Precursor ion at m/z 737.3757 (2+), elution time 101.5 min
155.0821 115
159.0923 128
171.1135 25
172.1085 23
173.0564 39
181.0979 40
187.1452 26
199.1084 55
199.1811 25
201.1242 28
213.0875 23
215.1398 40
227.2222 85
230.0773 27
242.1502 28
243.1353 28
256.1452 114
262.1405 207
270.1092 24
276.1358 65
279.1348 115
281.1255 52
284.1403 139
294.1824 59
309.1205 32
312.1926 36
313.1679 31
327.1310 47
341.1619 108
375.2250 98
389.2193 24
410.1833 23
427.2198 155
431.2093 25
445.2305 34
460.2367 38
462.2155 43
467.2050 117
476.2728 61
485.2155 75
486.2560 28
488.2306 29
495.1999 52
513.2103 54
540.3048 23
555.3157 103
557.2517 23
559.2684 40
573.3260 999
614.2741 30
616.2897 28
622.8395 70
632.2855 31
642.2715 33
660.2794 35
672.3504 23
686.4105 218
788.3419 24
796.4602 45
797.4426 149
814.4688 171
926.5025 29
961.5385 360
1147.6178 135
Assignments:
573.3260  y5
961.5385  y8
686.4105  y6
262.1405  y2
814.4688  y7
427.2198  int. PTID
797.4426  y7-NH3
284.1403  int. PW
1147.6178  y9
159.0923  imm W
155.0821  int. GP
256.1452  int. PW-CO
341.1619  int. GPW
555.3157  y5-H2O
375.2250  y3
485.2155  a5
622.8395  y10++
276.1358  int. FQ
476.2728  y4
294.1824  int. IPT-H2O
199.1084  int. PT
513.2103  b5
495.1999  b5-H2O
327.1310  b4
796.4602  y7-H2O
462.2155  int. WFQ
215.1398  int. TI
559.2684  int. PWFQ
181.0979  int. PT-H2O
173.0564  b2
312.1926  int. IPT
660.2794  b6
642.2715  b6-H2O
309.1205  b4-H2O
632.2855  a6
488.2306  int. GPWF
242.1502  int. QI
230.0773  b3
187.1452  int. TI-CO
171.1135  int. PT-CO
431.2093  int. PWF
270.1092  int. DGP
389.2193  int. FQI
788.3419  b7
672.3504  int. PWFQI
Candidate: GDGPWFQIPTIDK
How sure: almost certain, 99%
Molecular formula: C69H100N16O20
Monoisotopic mass: 1472.7300 Da
Precursor error: +4.7 ppm
Backbone bonds with an ion: 10 of 12
Species: Danio rerio
Stretches of unproven order: G1-D2, D12-K13

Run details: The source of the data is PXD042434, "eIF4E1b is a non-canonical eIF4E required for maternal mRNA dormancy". This sample is of Danio rerio origin. Enzyme used for proteolysis: trypsin. Fragmentation | HCD.